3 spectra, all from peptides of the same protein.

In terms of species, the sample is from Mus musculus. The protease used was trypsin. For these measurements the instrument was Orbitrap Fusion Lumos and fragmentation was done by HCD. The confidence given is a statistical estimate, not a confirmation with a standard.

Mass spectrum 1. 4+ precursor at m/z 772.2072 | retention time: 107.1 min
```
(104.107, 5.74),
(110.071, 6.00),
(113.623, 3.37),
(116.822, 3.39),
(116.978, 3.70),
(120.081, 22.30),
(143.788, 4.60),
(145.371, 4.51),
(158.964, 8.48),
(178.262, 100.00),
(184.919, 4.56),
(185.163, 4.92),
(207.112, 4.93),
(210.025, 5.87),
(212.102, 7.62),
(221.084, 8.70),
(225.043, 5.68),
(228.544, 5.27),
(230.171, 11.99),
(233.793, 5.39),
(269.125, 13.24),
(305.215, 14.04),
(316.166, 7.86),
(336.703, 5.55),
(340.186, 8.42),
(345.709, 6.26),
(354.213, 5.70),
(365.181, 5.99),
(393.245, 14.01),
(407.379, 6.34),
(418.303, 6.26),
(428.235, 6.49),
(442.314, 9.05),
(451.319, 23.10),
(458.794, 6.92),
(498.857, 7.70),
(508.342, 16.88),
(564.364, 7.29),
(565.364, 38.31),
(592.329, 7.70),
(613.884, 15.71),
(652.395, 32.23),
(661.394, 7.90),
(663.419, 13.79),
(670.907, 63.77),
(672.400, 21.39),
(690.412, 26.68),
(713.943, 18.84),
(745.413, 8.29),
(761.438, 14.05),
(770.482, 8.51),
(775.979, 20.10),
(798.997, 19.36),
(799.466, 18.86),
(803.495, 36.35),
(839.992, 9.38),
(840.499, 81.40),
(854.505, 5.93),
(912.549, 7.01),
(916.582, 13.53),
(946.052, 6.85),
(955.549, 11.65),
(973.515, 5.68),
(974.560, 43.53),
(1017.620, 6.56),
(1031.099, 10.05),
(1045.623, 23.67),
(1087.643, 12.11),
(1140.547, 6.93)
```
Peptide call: (+304.21)-LDVEFK(+304.21)PLEPNGILLFSGGK(+304.21) 0.99
Peak identities:
120.081  imm(F)
212.102  PN internal
269.125  PNG internal
305.215  whole tag
340.186  PLE internal
418.303  b1
451.319  y1
508.342  y2
565.364  y3
652.395  y4
670.907  b6^2+
761.438  b4
775.979  b8^2+
799.466  y5
840.499  b9^2+
912.549  y6
946.052  b11^2+
974.560  b12^2+
1031.099  b13^2+
1087.643  b14^2+

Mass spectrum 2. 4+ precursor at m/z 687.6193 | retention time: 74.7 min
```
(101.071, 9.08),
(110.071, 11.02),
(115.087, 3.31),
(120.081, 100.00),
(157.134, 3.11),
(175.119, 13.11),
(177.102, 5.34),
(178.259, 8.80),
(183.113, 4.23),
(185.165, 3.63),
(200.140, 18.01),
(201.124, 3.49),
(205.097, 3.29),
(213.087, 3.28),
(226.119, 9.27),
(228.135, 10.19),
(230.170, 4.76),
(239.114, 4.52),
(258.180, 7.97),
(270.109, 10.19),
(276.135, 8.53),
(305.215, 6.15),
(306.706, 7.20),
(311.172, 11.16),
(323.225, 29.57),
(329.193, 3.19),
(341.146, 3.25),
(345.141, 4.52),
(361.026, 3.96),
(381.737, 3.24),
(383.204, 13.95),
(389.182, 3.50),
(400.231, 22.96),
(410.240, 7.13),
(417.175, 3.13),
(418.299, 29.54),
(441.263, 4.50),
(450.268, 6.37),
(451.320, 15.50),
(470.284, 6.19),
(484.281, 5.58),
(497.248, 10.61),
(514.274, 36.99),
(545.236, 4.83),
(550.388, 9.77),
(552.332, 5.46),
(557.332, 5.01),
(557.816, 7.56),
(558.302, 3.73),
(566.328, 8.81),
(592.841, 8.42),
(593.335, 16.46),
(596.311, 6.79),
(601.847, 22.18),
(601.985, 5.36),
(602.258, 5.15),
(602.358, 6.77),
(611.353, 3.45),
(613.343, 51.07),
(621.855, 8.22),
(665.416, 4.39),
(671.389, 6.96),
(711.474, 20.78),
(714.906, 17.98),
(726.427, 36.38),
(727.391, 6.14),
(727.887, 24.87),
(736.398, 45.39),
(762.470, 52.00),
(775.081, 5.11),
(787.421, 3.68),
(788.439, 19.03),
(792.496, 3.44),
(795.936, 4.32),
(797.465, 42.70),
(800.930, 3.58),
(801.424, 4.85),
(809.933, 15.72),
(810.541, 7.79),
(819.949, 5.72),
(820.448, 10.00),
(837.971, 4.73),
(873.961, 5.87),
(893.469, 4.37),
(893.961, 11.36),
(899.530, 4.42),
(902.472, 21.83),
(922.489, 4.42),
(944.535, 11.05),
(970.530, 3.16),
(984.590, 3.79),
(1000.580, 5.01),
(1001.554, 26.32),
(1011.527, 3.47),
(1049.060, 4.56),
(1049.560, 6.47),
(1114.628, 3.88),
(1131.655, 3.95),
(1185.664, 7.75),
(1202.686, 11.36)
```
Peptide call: (+304.21)-QLISTHFAPGDFQGFALVNPQR 0.99
Peak identities:
101.071  imm(Q)
110.071  imm(H)
120.081  imm(F)
175.119  y1
177.102  GF-CO internal
183.113  IS-H2O internal
201.124  IS internal
205.097  GF internal
226.119  PQ internal
239.114  TH internal
270.109  PGD internal
276.135  FQ internal
305.215  whole tag
311.172  VNP internal
341.146  APGD internal
383.204  y3-NH3
400.231  y3
417.175  PGDF internal
484.281  b6-NH3^2+
497.248  y4-NH3
514.274  y4
545.236  PGDFQ internal
557.816  b7-NH3^2+
566.328  b7^2+
592.841  b8-H2O^2+
593.335  b8-NH3^2+
596.311  y5-NH3
601.847  b8^2+
602.258  PGDFQG internal
613.343  y5
726.427  y6
727.391  b11-H2O^2+
727.887  b11-NH3^2+
736.398  b11^2+
797.465  y7
800.930  b12-H2O^2+
801.424  b12-NH3^2+
809.933  b12^2+
873.961  b13^2+
893.469  b14-H2O^2+
893.961  b14-NH3^2+
902.472  b14^2+
944.535  y8
984.590  b6
1001.554  y9
1011.527  b16^2+
1114.628  b7-NH3
1131.655  b7
1185.664  b8-NH3
1202.686  b8

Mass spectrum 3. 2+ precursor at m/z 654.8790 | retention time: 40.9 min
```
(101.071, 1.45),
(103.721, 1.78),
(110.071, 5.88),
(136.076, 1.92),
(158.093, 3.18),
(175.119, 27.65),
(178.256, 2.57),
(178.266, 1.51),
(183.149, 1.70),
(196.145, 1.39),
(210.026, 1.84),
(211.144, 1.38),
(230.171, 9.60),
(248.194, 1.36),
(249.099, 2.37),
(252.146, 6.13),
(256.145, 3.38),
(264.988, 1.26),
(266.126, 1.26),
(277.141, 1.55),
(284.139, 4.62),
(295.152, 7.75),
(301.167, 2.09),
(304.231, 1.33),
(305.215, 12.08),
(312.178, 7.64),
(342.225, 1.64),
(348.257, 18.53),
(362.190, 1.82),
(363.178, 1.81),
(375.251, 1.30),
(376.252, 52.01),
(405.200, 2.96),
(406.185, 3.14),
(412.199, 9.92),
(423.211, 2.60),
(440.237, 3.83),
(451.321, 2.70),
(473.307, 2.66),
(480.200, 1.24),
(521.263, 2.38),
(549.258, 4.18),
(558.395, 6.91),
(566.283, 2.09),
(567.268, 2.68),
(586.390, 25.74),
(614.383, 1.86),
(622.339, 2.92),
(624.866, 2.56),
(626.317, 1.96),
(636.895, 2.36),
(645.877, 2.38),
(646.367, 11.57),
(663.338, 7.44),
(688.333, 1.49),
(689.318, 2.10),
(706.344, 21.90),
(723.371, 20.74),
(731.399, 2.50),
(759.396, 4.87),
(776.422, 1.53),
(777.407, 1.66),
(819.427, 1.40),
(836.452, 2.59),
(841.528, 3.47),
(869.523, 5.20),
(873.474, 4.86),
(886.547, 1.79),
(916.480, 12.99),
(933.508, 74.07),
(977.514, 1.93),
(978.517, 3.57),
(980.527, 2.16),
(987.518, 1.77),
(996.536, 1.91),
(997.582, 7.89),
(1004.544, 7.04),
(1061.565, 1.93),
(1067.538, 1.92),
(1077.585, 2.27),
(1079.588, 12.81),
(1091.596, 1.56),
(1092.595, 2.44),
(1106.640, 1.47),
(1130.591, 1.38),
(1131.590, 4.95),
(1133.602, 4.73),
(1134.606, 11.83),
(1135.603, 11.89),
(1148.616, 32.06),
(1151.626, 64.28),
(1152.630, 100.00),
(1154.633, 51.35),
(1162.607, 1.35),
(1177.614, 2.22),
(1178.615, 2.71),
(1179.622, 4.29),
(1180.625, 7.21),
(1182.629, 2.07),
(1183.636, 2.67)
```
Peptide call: (+304.21)-APLPWQHR 0.99
Peak identities:
101.071  imm(Q)
110.071  imm(H)
158.093  y1-NH3
175.119  y1
183.149  PL-CO internal
211.144  PL internal
256.145  PW-CO internal
266.126  QH internal
284.139  PW internal
295.152  y2-NH3
305.215  whole tag
312.178  y2
348.257  a1
362.190  y5^2+
376.252  b1
412.199  PWQ internal
423.211  y3-NH3
440.237  y3
473.307  b2
549.258  PWQH internal
558.395  a3
586.390  b3
622.339  PLPWQ internal
626.317  y4
645.877  precursor-H2O^2+
646.367  precursor-NH3^2+
706.344  y5-NH3
723.371  y5
759.396  PLPWQH internal
819.427  y6-NH3
836.452  y6
841.528  a5
869.523  b5
916.480  y7-NH3
933.508  y7
997.582  b6

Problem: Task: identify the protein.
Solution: Basement membrane-specific heparan sulfate proteoglycan core protein (Hspg2, Q05793).